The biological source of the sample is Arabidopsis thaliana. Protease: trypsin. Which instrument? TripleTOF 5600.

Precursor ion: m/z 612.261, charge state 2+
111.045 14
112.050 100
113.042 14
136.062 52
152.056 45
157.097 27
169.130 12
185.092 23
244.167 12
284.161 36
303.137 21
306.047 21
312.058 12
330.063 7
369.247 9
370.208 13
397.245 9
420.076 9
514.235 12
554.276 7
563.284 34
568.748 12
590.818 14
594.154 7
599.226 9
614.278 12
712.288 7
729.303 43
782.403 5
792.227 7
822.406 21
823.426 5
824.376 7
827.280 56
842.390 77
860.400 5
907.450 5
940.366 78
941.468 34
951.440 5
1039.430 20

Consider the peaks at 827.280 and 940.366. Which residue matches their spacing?
With a residue mass of 113.084, leucine or isoleucine (L/I) matches the gap of 113.086.

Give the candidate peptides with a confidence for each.
SPVLDDEGS(+79.97)PK 99%

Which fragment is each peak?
{"940.366": "y8", "842.390": "y8-H3PO4", "827.280": "y7", "729.303": "y7-H3PO4", "284.161": "b3", "941.468": "y9-H3PO4", "157.097": "a2", "185.092": "b2", "1039.430": "y9", "370.208": "y4-H3PO4", "244.167": "y2", "568.748": "y10++", "614.278": "y6-H3PO4", "369.247": "a4", "397.245": "b4"}

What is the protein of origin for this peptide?
Serine/arginine-rich splicing factor RS2Z33 (RS2Z33, Q8VYA5), residues 211 to 221; number of other genes with the same peptide: 2.

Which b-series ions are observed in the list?
b2, b3 and b4.